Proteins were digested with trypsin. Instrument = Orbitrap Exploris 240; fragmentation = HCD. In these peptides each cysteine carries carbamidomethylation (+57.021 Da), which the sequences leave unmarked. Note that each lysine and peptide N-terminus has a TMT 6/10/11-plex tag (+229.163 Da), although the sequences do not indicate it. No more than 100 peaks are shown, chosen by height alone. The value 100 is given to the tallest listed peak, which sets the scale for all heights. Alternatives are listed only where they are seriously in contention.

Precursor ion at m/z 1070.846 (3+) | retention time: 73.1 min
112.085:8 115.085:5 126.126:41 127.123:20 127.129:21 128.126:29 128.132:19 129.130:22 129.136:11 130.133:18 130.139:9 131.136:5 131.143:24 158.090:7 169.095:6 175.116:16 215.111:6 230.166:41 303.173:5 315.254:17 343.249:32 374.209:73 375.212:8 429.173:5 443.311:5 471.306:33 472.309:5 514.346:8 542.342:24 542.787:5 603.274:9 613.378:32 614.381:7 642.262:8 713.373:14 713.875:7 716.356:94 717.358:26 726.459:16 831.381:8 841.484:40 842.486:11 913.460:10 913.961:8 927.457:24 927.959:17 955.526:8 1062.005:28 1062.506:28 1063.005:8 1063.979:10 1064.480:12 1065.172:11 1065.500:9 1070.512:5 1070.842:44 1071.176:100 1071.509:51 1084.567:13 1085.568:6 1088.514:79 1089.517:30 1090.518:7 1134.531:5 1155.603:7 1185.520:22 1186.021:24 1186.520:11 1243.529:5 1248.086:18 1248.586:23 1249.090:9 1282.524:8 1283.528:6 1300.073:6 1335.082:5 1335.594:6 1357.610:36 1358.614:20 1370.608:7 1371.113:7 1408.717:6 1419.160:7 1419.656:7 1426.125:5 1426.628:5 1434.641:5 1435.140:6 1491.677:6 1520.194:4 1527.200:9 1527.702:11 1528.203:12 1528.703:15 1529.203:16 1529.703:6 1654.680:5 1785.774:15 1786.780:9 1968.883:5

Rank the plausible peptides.
LQAALDNEAGGRPAMEPGN(deam)GSLDLGGDAAGR
Match confidence: 0.99

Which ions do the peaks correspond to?
175.12 y1
303.17 y3
374.21 y4
603.27 y7
716.36 y8
831.38 y9
1088.51 y12
1357.61 y15
1785.77 y19
1063.98 y23^2+
1185.52 y25^2+
1335.08 y28^2+
1370.61 y29^2+
1434.64 y30^2+
343.25 b1
471.31 b2
542.34 b3
613.38 b4
726.46 b5
841.48 b6
955.53 b7
1084.57 b8
1155.60 b9
713.37 b12^2+
927.46 b16^2+
1062.01 b19^2+
1248.09 b23^2+
1419.16 b27^2+
158.09 y1-17
215.11 y2-17
1426.13 y30-17^2+
1408.72 b12-17
315.25 a1
443.31 a2
514.35 a3
1065.17 p-17^3+
1070.84 p^3+
169.10 int. PA
429.17 int. PAME
112.09 Imm-R-17
230.17 tag ion
126.13 reporter
127.12 reporter
127.13 reporter
128.13 reporter
128.13 reporter
129.13 reporter
129.14 reporter
130.13 reporter
130.14 reporter
131.14 reporter
131.14 reporter
375.21 y4 13C
472.31 b2 13C
614.38 b4 13C
713.88 b12^2+ 13C
717.36 y8 13C
842.49 b6 13C
927.96 b16^2+ 13C
1062.51 b19^2+ 13C
1063.01 b19^2+ 13C2
1064.48 y23^2+ 13C
1065.50 p-17^3+ 13C
1071.18 p^3+ 13C
1071.51 p^3+ 13C2
1085.57 b8 13C
1089.52 y12 13C
1090.52 y12 13C2
1186.02 y25^2+ 13C
1186.52 y25^2+ 13C2
1248.59 b23^2+ 13C
1249.09 b23^2+ 13C2
1335.59 y28^2+ 13C
1358.61 y15 13C
1371.11 y29^2+ 13C
1419.66 b27^2+ 13C
1426.63 y30-17^2+ 13C
1435.14 y30^2+ 13C
1786.78 y19 13C

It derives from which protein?
Heterogeneous nuclear ribonucleoprotein U (Hnrnpu, Q8VEK3), residues 38 to 68.